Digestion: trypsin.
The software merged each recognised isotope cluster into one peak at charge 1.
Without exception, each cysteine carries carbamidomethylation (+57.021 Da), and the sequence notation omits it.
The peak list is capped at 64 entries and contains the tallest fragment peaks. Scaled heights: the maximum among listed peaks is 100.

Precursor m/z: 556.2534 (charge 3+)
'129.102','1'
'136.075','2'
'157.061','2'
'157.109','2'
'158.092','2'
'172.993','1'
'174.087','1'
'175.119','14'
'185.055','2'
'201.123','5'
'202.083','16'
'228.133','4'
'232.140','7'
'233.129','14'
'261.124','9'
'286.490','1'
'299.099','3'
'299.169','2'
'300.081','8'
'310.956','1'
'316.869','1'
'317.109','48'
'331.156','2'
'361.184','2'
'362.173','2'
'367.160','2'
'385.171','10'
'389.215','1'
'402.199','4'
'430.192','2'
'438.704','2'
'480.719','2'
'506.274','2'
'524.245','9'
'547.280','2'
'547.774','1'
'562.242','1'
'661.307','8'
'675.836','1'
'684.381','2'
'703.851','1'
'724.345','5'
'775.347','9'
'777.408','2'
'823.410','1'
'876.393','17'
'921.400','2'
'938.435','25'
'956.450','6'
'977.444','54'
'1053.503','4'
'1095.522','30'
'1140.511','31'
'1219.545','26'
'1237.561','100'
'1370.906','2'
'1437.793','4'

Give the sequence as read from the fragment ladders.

With a charge of 3+, the precursor at m/z 556.2534 amounts to 1665.738 Da as a neutral molecule.

y series, C-terminal end first, starting from the mass of water plus a proton (19.018):
y1 175.119: +156.101 = R
y2 232.140: +57.021 = G
y3 361.184: +129.044 = E
y4 524.245: +163.061 = Y
y5 661.307: +137.062 = H
y6 775.347: +114.040 = N
y7 876.393: +101.046 = T
y8 977.444: +101.051 = T
y9 1140.511: +163.067 = Y
y10 1237.561: +97.050 = P
What remains between the final y ion and the whole peptide (MH+)? 429.18 = residues left unassigned

b series, read from the N-terminus, beginning at a proton (1.007):
b2 202.083: +201.076 = perhaps N + S (order unknown)
b3 317.109: +115.026 = D
b4 430.192: +113.083 = L/I

Result: (201.076 Da)DLPYTTNHYEGR, incomplete where a mass is shown. I and L are not distinguished.

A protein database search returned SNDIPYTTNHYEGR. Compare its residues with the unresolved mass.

Gap 201.076 -> SN (201.075)
Total: 1665.738 Da calculated, 1665.738 Da from the precursor.

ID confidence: almost certain, 99%
Fragment assignments: 175.119 is y1, 232.140 is y2, 361.184 is y3, 524.245 is y4, 661.307 is y5, 331.156 is y5(2+), 775.347 is y6, 876.393 is y7, 438.704 is y7(2+), 977.444 is y8, 1140.511 is y9, 1237.561 is y10, 675.836 is y11(2+), 202.083 is b2, 317.109 is b3, 430.192 is b4, 157.109 is y1-18, 158.092 is y1-17, 480.719 is y8-17(2+), 562.242 is y9-17(2+), 1219.545 is y10-18, 724.345 is y12-18(2+), 185.055 is b2-17, 299.099 is b3-18, 300.081 is b3-17, 174.087 is a2, 402.199 is a4, 233.129 is PY-28 internal, 261.124 is PY internal, 362.173 is PYT internal, 136.075 is Imm-Y